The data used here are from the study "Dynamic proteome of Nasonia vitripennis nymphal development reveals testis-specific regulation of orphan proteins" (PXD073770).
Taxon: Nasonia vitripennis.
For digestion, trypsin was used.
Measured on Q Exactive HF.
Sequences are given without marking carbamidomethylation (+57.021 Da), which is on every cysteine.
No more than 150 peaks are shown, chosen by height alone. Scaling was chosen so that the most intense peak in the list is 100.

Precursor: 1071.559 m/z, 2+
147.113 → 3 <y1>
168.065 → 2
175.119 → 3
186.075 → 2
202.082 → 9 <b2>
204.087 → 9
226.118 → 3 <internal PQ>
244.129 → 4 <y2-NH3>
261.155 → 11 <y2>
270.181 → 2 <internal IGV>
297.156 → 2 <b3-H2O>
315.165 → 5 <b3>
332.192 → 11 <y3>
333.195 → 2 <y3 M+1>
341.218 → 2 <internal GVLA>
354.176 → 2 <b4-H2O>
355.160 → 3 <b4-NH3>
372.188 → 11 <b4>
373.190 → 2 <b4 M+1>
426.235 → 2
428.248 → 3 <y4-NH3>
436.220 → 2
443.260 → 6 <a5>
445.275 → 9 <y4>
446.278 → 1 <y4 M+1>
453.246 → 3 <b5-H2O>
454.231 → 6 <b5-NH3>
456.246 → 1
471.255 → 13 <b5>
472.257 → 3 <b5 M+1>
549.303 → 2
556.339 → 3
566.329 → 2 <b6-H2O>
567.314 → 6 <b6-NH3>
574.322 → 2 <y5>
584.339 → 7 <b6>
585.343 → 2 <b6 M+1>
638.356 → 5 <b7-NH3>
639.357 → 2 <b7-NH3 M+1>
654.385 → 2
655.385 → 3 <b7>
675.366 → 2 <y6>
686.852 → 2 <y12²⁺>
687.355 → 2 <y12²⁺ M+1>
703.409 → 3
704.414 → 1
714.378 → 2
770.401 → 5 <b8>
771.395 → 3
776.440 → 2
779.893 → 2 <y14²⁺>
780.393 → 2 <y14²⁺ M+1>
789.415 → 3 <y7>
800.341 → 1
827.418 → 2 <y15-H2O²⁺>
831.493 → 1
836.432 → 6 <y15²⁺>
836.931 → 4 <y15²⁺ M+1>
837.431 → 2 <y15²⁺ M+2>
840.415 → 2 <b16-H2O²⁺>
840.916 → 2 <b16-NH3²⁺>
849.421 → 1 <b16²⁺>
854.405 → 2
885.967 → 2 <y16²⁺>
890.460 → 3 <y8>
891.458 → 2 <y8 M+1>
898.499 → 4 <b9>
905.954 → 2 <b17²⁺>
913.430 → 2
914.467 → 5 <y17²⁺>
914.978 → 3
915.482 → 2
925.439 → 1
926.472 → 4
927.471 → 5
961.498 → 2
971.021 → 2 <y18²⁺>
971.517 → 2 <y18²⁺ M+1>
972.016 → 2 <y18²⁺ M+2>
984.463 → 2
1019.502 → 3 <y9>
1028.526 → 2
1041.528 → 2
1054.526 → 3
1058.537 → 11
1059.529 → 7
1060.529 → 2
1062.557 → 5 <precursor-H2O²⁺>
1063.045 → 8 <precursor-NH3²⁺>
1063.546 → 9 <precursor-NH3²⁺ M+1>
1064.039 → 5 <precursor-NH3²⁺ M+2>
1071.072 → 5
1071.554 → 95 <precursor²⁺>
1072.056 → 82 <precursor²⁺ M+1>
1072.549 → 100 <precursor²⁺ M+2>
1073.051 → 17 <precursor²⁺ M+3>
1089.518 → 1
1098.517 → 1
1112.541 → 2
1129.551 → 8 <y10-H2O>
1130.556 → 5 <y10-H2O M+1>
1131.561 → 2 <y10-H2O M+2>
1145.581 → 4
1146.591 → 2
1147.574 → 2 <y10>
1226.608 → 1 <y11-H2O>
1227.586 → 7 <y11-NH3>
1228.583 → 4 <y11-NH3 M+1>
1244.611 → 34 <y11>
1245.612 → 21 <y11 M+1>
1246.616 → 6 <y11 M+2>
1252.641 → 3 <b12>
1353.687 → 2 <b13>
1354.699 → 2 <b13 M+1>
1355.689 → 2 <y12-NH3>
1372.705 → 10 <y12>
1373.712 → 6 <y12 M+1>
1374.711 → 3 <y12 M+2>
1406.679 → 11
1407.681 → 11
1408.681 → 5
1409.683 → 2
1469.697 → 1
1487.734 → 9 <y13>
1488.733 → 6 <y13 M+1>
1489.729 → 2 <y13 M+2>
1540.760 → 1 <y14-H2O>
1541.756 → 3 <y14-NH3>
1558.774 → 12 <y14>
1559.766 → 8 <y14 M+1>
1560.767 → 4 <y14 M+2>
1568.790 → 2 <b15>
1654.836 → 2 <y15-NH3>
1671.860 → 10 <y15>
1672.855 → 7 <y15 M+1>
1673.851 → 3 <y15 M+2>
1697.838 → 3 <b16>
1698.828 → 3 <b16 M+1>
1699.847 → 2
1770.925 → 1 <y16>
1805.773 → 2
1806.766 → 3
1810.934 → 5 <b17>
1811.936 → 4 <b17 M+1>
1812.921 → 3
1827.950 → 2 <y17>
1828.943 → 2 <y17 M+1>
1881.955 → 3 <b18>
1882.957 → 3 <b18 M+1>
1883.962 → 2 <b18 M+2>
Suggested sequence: SNIGVLADKPQETNTELANK (99%)
PTMs: none; Formula: C90H152N26O34; Monoisotopic mass: 2141.0964 Da; Matched intensity: 84%; Bond coverage: 18 of 19; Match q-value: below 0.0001; From protein: Macro domain-containing protein (100117741, A0A7M7HFR1); Protein positions: 90-109; Organism: Nasonia vitripennis; Precursor neutral mass: 2141.103 Da; Order not fixed by the main ion series: S1-N2